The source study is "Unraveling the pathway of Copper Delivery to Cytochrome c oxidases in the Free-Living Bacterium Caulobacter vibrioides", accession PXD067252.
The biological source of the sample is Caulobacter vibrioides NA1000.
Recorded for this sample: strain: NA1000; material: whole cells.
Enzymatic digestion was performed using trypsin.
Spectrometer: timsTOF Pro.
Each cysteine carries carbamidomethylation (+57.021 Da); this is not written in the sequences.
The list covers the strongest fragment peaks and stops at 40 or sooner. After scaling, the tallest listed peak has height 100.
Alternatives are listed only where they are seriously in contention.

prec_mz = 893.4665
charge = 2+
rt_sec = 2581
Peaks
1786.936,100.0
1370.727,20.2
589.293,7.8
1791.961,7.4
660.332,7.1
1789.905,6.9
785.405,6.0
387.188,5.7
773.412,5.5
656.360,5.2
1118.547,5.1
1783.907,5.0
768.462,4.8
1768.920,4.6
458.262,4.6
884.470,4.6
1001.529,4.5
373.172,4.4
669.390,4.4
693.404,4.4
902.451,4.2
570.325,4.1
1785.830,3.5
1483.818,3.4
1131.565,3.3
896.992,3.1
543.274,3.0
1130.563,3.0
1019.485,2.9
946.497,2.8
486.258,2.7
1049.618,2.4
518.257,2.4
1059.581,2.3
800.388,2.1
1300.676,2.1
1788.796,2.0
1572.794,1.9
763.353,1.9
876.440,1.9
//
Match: ALSDVGLEVELAAEDVR (confident)
PTMs: none
Calculated monoisotopic mass: 1784.9156 Da
Precursor mass error: +1.6 ppm
Cleavages seen: 10 of 16
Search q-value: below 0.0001
Protein match: tRNA modification GTPase MnmE (mnmE, B8GW34)
Protein positions: 400-416
Protein's organism: Caulobacter vibrioides
Fragment assignments:
b4 387.188
a5 458.262
b5 486.258
y4 518.257
b6 543.274
y5 589.293
b7 656.360
y6 660.332
y7 773.412
b8 785.405
b9 884.470
y8 902.451
y9 1001.529
y10 1130.563
y10 13C 1131.565
y12 1300.676
Probably mixed in: KAVEAAVVEEAAAMLER [z=2] - b6 570.325, b7 669.390, b8 768.462, y9 1019.485, y10 1118.547